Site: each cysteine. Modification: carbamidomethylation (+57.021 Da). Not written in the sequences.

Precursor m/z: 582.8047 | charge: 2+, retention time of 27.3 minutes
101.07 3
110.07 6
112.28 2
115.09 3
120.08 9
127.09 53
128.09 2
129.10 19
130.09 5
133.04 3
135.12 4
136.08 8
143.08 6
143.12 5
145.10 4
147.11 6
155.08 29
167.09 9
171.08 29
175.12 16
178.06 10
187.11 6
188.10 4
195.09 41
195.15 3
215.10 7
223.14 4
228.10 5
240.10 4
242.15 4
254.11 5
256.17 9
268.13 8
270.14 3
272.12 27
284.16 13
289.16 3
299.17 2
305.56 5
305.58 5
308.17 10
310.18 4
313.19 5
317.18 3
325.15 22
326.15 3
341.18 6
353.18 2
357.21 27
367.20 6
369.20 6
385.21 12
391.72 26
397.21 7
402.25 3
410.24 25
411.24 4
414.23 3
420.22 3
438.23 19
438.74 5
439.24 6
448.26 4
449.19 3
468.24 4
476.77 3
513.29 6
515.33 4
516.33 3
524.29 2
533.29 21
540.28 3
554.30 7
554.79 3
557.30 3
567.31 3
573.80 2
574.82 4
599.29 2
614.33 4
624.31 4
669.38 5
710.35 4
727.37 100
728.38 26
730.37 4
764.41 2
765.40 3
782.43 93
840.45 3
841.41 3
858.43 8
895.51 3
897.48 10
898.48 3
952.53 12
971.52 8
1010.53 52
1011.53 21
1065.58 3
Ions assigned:
* 143.08 = a2
* 171.08 = b2
* 175.12 = y1
* 240.10 = a3
* 268.13 = b3
* 272.12 = y2-H2O
* 325.15 = b4
* 410.24 = a5
* 420.22 = b5-H2O
* 438.23 = b5
* 533.29 = b6-H2O
* 540.28 = y5-NH3
* 557.30 = y5
* 614.33 = y6
* 710.35 = y7-NH3
* 727.37 = y7
* 728.38 = y7 M+1
* 840.45 = y8
* 897.48 = y9
* 898.48 = y9 M+1
Peptide call: GLPGP(ox)LGPP(ox)GDR, likely
Neutral mass: 1163.595 Da

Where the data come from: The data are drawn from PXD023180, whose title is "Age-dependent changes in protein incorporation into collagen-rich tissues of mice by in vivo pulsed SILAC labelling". Origin (species): Mus musculus. Sample conditions: treatment: pulsed SILAC heavy lysine diet. Protein cleavage by trypsin. Dissociation method: HCD. Expect fragment mass errors of up to 0.5 m/z.